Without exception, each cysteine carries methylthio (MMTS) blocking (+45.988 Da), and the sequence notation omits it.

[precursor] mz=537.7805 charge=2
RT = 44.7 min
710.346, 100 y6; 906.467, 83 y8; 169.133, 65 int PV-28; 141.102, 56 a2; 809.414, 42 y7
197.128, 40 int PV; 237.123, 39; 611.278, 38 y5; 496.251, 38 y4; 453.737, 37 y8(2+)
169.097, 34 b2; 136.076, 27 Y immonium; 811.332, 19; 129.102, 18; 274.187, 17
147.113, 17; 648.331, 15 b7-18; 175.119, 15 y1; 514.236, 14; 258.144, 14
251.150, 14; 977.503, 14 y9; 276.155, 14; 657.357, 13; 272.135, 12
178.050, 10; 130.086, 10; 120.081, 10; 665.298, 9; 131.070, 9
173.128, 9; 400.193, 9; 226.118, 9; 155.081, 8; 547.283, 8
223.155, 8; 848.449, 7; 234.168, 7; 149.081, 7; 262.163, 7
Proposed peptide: PAPVVDSAYR, probability 99%
Modified residues: none
Elemental formula: C48H75N13O15
Monoisotopic mass: 1073.5506 Da
Error: -3.8 ppm
Explained intensity: 65%
Cleavages seen: 7 of 9

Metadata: The sample was obtained from Marchantia polymorpha. Proteolytic enzyme: trypsin. Data were collected with HCD fragmentation on Orbitrap Exploris 480.